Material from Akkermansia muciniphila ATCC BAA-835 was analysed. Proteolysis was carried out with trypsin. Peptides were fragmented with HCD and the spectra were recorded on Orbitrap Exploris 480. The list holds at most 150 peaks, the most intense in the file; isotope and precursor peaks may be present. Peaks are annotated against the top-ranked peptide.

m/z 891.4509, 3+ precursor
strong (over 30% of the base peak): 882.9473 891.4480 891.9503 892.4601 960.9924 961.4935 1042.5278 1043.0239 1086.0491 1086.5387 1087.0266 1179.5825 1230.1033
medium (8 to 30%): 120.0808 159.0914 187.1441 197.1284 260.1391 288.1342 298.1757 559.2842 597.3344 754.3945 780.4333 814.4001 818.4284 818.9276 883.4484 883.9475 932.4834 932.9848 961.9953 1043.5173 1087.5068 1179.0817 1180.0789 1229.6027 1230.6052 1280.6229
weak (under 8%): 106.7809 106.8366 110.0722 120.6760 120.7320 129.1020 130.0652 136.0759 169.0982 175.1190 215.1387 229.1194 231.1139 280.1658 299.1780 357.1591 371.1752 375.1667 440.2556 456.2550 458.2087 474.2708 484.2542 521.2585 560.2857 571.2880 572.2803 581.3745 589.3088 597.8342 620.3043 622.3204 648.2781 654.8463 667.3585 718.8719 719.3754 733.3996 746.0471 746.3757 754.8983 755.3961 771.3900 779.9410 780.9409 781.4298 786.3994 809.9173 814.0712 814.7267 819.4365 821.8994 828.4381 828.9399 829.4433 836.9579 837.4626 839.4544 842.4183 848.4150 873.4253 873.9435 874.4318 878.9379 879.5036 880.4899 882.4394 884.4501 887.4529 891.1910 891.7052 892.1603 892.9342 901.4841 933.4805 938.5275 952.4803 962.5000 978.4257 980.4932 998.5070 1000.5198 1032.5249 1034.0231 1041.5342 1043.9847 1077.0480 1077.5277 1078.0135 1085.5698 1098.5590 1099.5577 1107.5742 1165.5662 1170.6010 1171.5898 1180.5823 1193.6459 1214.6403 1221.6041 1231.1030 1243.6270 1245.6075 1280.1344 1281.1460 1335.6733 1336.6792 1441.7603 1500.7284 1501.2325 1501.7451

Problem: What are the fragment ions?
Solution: 175.1190 y1, 1193.6459 y10, 597.3344 y10^2+, 654.8463 y11^2+, 718.8719 y12^2+, 754.3945 y13^2+, 818.4284 y14^2+, 882.9473 y15^2+, 932.4834 y16^2+, 960.9924 y17^2+, 1042.5278 y18^2+, 1086.0491 y19^2+, 1179.0817 y20^2+, 1229.6027 y21^2+, 1280.1344 y22^2+, 215.1387 b2, 589.3088 b5, 1165.5662 b10, 474.2708 y8-H2O^2+, 809.9173 y14-NH3^2+, 873.9435 y15-H2O^2+, 874.4318 y15-NH3^2+, 952.4803 y17-NH3^2+, 1077.0480 y19-H2O^2+, 1077.5277 y19-NH3^2+, 197.1284 b2-H2O, 298.1757 b3-H2O, 484.2542 b4-H2O, 571.2880 b5-H2O, 187.1441 a2, 891.4480 p^3+, 260.1391 TW-CO internal, 288.1342 TW internal, 375.1667 TWS internal, 136.0759 immonium Y, 159.0914 immonium W, 299.1780 b3-H2O 13C, 597.8342 y10^2+ 13C, 719.3754 y12^2+ 13C, 754.8983 y13^2+ 13C, 755.3961 y13^2+ 13C2, 818.9276 y14^2+ 13C, 819.4365 y14^2+ 13C2, 883.4484 y15^2+ 13C, 883.9475 y15^2+ 13C2, 884.4501 y15^2+ 13C3, 932.9848 y16^2+ 13C, 933.4805 y16^2+ 13C2, 961.4935 y17^2+ 13C, 961.9953 y17^2+ 13C2, 962.5000 y17^2+ 13C3, 1043.0239 y18^2+ 13C, 1043.5173 y18^2+ 13C2, 1179.5825 y20^2+ 13C, 1180.0789 y20^2+ 13C2, 1180.5823 y20^2+ 13C3, 1230.1033 y21^2+ 13C, 1230.6052 y21^2+ 13C2, 1231.1030 y21^2+ 13C3

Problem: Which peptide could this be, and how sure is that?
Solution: ITTWSYGVEQAQDEVYRVVTATR
Match probability: 0.99
Also possible: none
Looks chimeric with: DLIGGLEFVEEPPVLR (2+), giving 229.1194 b2, 581.3745 y5, 938.5275 y8, 1214.6403 y10, 1441.7603 y13